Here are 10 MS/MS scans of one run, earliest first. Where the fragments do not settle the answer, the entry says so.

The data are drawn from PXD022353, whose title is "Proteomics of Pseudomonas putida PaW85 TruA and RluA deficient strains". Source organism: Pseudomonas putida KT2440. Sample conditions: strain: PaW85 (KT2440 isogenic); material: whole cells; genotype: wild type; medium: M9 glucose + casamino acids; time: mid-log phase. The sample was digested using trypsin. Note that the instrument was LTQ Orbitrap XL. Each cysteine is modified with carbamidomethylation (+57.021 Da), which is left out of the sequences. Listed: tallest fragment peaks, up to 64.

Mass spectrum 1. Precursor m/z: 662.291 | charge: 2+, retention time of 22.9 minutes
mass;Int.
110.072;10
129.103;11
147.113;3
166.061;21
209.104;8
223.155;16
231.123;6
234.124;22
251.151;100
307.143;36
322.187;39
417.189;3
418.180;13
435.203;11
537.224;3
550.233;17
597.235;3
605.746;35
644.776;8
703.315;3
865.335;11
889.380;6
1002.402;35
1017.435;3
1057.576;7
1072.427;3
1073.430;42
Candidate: unknown

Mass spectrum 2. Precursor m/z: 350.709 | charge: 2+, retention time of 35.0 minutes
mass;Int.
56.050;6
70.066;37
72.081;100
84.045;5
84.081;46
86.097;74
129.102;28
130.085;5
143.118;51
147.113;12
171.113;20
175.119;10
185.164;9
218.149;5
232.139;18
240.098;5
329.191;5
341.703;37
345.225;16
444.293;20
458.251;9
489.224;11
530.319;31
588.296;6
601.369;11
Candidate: LGGQLGR
Estimated confidence: 40%
Runners-up: AVANGIR, 15%; another sequence or form, 45%
More than one sequence is compatible with the scan.
What each peak is, taking the likeliest candidate:
ion	m/z
immonium Q-NH3	84.045
immonium L/I	86.097
a2+	143.118
b2+	171.113
y1+	175.119
y2+	232.139
precursor-H2O++	341.703
y3+	345.225

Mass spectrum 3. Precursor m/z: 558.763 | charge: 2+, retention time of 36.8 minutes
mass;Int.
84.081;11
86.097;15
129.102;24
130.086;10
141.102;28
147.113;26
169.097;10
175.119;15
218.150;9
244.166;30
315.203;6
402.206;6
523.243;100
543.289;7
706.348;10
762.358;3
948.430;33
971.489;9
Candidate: APGEDDNSIAK
Estimated confidence: 90%
Runners-up: -
What each peak is:
ion	m/z
immonium K-NH3	84.081
immonium L/I	86.097
y1-H2O+	129.102
y1-NH3+	130.086
a2+	141.102
y1+	147.113
b2+	169.097
y2+	218.150
y10++	523.243
y7+	762.358
y9+	948.430

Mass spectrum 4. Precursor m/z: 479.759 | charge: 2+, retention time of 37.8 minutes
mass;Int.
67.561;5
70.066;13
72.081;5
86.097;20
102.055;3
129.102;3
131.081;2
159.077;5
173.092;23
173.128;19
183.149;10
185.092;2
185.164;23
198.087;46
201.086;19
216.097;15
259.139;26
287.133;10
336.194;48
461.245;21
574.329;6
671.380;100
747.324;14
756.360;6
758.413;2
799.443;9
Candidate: GTGAPIATNR at M+1
Estimated confidence: 80%
Runners-up: another sequence or form, 20%
What each peak is:
ion	m/z
immonium P	70.066
immonium L/I	86.097
a2+	131.081
b2+	159.077
internal-AT	173.092
b3-H2O+	198.087
b3+	216.097
a4+	259.139
b4+	287.133
y6++	336.194
y4+	461.245
y5+	574.329
y6+	671.380
y8+	799.443

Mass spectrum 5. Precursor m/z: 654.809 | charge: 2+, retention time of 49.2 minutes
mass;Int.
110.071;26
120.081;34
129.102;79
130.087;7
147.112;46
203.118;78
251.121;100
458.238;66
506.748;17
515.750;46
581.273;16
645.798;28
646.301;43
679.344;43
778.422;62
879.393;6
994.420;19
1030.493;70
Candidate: no reliable match

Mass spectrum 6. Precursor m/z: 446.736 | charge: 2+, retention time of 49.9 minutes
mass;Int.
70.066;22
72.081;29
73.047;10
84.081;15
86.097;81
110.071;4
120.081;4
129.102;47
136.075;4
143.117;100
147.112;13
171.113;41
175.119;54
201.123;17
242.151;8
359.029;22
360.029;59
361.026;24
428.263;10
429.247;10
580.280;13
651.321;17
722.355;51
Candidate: GIAANAGYR
Estimated confidence: 80%
Runners-up: another sequence or form, 20%
What each peak is:
ion	m/z
immonium L/I	86.097
immonium Y	136.075
a2+	143.117
b2+	171.113
y1+	175.119
b3+	242.151
y5+	580.280
y6+	651.321
y7+	722.355

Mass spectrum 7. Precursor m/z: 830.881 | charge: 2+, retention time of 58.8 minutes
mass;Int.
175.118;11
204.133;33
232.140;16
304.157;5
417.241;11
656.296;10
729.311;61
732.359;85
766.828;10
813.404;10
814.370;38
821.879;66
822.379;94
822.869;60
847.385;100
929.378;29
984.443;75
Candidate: not identified

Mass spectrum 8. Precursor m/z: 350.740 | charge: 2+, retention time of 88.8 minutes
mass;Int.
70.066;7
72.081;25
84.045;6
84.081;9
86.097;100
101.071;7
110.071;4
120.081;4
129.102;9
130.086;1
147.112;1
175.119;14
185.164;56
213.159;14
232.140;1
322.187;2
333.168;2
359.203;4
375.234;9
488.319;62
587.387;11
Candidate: unidentified

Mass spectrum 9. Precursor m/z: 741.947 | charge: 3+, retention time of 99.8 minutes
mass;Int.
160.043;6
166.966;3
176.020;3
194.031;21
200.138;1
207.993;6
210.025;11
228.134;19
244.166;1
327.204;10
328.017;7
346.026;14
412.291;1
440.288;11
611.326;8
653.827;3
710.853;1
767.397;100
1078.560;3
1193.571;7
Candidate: none found

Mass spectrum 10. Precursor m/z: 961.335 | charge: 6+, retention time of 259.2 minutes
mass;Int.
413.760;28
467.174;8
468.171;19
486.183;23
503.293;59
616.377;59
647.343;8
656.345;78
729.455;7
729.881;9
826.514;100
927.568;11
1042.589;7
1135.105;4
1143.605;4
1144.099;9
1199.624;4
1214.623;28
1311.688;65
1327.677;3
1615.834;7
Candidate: not identified